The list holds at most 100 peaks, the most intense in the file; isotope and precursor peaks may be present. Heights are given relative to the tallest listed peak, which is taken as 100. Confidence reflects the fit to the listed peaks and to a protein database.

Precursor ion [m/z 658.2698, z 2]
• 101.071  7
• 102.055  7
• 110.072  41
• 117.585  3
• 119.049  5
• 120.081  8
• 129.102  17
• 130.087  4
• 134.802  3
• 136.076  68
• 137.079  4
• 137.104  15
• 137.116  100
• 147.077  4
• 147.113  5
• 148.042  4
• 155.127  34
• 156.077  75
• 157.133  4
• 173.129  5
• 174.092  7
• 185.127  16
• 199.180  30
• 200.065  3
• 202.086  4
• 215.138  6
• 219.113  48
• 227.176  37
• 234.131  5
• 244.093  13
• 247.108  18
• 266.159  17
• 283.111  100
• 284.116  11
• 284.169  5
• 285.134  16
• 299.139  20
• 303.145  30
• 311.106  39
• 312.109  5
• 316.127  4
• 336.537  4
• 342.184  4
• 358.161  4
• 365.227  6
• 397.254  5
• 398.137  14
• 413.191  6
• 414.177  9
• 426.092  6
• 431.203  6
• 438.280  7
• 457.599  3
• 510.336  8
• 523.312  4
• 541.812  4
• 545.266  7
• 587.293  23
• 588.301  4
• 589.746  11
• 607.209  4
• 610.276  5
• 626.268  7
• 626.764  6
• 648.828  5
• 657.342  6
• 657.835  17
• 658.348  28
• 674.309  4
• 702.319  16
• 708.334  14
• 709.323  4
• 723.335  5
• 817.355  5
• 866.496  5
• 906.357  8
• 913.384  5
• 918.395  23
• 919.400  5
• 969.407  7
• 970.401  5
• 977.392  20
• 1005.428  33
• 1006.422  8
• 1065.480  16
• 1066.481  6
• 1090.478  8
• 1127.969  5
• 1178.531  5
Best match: M(ox)YSTDDGVQFH
Assignment confidence: 99%
Also possible: none in contention
Modifications: oxidation on M1 | Molecular formula: C56H78N14O21S | Theoretical neutral mass: 1314.5187 Da | Error: +4.8 ppm | Cleavages seen: 8 of 10 | Organism: Homo sapiens | Order not fixed by the main ion series: M1-Y2, G7-V8
Annotated peaks: y1 156.077; y2 303.145; y3 431.203; y5 587.293; y6 702.319; y7 817.355; y8 918.395; y9 1005.428; b2 311.106; b3 398.137; y2-H2O 285.134; y3-H2O 413.191; y3-NH3 414.177; b2-CH4SO 247.108; a2 283.111; p-CH4SO²⁺ 626.268; imm Q 101.071; imm H 110.072; imm F 120.081; imm Y 136.076; imm Y 13C 137.079; a2 13C 284.116; b2 13C 312.109; y5 13C 588.301; p-CH4SO²⁺ 13C 626.764; y8 13C 919.400

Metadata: Source species: Homo sapiens. Sample conditions: material: formalin-fixed paraffin-embedded tumor tissue; clinical group: diffuse large B-cell lymphoma; mixed: patient tumor and super-SILAC cell line standard; extract: tryptic peptides, strong anion exchange fractionation. Fragmentation was done with HCD.